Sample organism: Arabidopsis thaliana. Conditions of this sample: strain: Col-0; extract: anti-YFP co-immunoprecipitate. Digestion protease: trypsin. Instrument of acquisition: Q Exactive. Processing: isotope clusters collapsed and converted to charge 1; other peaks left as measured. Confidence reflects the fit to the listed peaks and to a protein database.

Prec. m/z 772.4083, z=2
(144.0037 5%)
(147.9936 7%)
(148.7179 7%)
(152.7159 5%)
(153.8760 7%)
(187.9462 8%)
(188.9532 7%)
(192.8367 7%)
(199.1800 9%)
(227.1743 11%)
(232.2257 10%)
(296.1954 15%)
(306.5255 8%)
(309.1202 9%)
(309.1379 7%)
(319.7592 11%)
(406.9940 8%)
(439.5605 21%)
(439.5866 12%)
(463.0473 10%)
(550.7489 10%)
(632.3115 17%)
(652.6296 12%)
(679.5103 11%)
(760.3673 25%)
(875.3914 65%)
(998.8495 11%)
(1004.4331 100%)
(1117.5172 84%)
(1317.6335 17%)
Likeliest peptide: LLSLLEDQANSNAR (90%)
Mods: none | Molecular formula: C64H110N20O24 | Mass error: +1.2 ppm | Matched intensity: 66% | Cleavages seen: 6 of 13 | Measured neutral mass: 1542.802 Da | Order not shown by the fragments: S3-L4, A9-R14
Annotated peaks:
a2	199.18
b2	227.17
b3-H2O	296.20
y10-NH3++	550.75
y6	632.31
y7	760.37
y8	875.39
y9	1004.43
y10	1117.52
y12	1317.63